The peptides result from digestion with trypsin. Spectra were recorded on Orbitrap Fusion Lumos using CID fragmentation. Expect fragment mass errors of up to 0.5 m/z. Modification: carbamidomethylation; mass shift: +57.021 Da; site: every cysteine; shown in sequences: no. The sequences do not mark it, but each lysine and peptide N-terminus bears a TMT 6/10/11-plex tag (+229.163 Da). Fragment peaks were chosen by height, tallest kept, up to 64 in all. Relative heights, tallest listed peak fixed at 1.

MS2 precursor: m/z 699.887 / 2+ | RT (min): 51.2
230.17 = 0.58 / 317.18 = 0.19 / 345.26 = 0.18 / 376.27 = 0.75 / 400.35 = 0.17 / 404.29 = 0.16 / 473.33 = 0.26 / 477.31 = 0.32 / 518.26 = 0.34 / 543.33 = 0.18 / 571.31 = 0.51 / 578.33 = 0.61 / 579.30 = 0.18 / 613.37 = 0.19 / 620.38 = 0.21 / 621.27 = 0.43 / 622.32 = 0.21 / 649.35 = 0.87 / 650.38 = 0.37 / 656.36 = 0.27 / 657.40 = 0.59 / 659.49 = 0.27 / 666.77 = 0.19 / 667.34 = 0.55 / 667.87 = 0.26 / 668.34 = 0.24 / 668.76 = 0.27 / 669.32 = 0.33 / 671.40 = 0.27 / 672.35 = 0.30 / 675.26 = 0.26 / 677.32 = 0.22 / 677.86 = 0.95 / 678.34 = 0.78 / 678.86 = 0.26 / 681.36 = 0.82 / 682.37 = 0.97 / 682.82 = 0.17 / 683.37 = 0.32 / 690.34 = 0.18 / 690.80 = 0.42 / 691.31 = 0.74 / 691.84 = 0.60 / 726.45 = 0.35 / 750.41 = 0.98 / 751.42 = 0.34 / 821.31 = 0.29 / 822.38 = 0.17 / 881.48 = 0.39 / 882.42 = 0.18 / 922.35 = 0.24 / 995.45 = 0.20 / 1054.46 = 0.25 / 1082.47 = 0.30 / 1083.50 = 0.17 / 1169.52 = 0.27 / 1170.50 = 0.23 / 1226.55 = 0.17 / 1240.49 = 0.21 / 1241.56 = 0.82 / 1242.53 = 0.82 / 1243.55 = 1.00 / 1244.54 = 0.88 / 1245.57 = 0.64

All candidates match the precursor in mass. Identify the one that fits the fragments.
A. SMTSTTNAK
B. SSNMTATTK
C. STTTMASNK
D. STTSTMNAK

Answer: B
In terms of matched b and y ions, the counts are 3 for A, 13 for B, 6 for C and 3 for D.

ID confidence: confident
Assignments: [(317.18, "b1"), (376.27, "y1 or a2"), (404.29, "b2"), (477.31, "y2"), (518.26, "b3"), (578.33, "y3"), (579.30, "y3+i"), (649.35, "y4"), (650.38, "y4+i"), (690.80, "prec-H2O²⁺"), (750.41, "y5"), (751.42, "y5+i"), (821.31, "b6"), (822.38, "b6+i"), (881.48, "y6"), (882.42, "y6+i"), (922.35, "b7"), (995.45, "y7"), (1082.47, "y8"), (1083.50, "y8+i")]